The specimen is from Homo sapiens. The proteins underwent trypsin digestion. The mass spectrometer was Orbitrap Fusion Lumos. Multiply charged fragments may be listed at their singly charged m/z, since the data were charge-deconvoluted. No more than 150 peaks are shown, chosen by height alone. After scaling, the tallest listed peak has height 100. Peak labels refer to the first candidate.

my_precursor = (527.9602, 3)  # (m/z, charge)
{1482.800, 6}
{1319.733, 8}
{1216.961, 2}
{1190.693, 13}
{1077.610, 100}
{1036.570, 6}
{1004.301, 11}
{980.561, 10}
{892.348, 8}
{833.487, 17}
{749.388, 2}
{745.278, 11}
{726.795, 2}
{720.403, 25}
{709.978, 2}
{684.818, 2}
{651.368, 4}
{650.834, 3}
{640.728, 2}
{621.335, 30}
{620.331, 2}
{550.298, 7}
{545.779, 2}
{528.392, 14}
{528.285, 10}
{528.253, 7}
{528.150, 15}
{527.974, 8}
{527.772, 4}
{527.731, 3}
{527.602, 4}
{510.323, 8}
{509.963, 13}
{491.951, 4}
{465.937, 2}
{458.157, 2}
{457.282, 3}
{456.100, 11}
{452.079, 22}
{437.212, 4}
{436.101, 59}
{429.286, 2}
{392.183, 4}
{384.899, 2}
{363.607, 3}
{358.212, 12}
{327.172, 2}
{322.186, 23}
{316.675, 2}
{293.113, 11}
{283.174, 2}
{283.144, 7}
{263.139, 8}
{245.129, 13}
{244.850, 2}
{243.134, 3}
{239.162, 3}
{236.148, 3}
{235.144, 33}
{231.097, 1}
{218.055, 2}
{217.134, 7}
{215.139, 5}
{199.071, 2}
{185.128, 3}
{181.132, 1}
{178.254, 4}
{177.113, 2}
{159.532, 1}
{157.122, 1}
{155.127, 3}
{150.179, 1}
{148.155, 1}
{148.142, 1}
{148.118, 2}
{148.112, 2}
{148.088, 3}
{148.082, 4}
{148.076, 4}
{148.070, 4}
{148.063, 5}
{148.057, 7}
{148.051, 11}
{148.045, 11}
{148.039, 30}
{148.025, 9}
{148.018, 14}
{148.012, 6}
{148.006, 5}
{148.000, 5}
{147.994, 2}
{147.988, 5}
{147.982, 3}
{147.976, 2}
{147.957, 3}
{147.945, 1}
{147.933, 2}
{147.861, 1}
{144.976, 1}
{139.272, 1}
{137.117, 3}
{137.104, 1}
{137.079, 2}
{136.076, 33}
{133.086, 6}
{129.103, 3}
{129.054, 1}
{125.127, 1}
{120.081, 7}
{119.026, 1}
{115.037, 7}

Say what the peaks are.
y1 +R[+10.0083] = 185.128; y2 +H = 322.186; y3 +D = 437.212; y4 +L = 550.298; y5 +A = 621.335; y6 +V = 720.403; y7 +L = 833.487; y8 +F = 980.561; y9 +P = 1077.610; y10 +L = 1190.693; y11 +E = 1319.733; y12 +Y = 1482.800; b2 +VY = 263.139; b3 +E = 392.183; b6 +LPF = 749.388; y11-H2O^2 = 651.368; b2-H2O = 245.129; a2 = 235.144; EL-CO internal = 215.139; EL internal = 243.134; YE internal = 293.113; LPF internal = 358.212; PFLV internal = 457.282; imm F = 120.081; imm Y = 136.076; imm Y isotope = 137.079; a2 isotope = 236.148

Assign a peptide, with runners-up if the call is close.
VYELPFLVALDHR[+10.0083], 99%

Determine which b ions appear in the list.
b2, b3 and b6.

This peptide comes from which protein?
Diacylglycerol lipase-beta (DAGLB, Q8NCG7), residues 353 to 365.

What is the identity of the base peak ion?
What appears at m/z 1077.610 is y9, namely the last 9 residues (PFLVALDHR), charge 1+.